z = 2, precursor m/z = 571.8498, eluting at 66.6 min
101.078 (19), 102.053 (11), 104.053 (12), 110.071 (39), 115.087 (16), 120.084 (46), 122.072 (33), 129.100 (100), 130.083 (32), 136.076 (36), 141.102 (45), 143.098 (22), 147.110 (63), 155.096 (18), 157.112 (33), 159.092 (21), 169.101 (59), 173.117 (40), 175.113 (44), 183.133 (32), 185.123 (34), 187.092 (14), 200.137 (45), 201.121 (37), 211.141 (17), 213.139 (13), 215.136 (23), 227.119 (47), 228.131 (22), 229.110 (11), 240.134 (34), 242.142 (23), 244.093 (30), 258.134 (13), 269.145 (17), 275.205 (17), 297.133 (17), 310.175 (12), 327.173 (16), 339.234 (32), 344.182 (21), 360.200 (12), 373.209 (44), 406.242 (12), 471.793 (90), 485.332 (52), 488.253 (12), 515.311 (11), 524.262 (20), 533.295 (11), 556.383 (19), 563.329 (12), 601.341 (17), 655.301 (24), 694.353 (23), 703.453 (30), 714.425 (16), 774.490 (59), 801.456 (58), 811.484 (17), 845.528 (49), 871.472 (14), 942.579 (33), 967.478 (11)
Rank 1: ISPAAFAPLKK (confidence 99%)
Molecular formula: C55H91N13O13 | Intensity explained: 24% | Protein: Decorin (DCN, P28675) | Species: Gallus gallus | Observed mass: 1141.685 Da
Fragment assignments: 471.79 y9++, 147.11 y1, 774.49 y7, 845.53 y8, 201.12 b2, 240.13 internal PAA, 942.58 y9, 703.45 y6, 556.38 y5, 275.21 y2, 563.33 parent-NH3++, 515.31 y10++

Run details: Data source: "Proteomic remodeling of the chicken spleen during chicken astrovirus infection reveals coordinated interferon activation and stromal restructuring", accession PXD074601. Taxon: Gallus gallus. Cleavage enzyme: trypsin. The measurements were made on Q Exactive.